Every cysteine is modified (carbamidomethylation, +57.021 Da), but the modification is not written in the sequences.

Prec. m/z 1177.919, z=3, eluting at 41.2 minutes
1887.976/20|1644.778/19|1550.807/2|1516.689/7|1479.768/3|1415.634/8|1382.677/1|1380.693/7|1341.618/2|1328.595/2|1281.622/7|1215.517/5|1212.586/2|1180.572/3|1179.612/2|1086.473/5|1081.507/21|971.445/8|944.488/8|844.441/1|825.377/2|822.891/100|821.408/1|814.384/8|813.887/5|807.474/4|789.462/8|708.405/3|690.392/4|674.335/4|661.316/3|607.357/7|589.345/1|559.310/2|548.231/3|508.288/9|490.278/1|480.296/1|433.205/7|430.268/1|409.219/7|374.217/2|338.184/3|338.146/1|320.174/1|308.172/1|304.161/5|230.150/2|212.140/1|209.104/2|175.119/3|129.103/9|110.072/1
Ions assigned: {"y1": 175.119, "y2": 304.161, "y3": 433.205, "y4": 548.231, "y5": 661.316, "y7": 971.445, "y8": 1086.473, "y9": 1215.517, "y10": 1328.595, "y11": 1415.634, "y12": 1516.689, "y13": 1644.778, "y13++": 822.891, "b16": 1887.976, "b16++": 944.488, "y13-H2O++": 813.887, "y13-NH3++": 814.384, "int AH": 209.104, "int TK-H2O": 212.140, "int TK": 230.150, "int VAH": 308.172, "int KTSL": 430.268, "immonium H": 110.072}
Candidates:
1) (carb)-GVAHFKGQWVTKFDSRKTSLEDFYLDEER (90%)
Molecular formula: C159H235N43O49 | Theoretical neutral mass: 3530.7219 Da | Intensity explained: 65% | Species: Homo sapiens | Observed mass: 3530.735 Da | Order not shown by the fragments: G1-R16, F23-Y24

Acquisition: The origin of the sample is Homo sapiens. For these spectra the fragmentation method was HCD.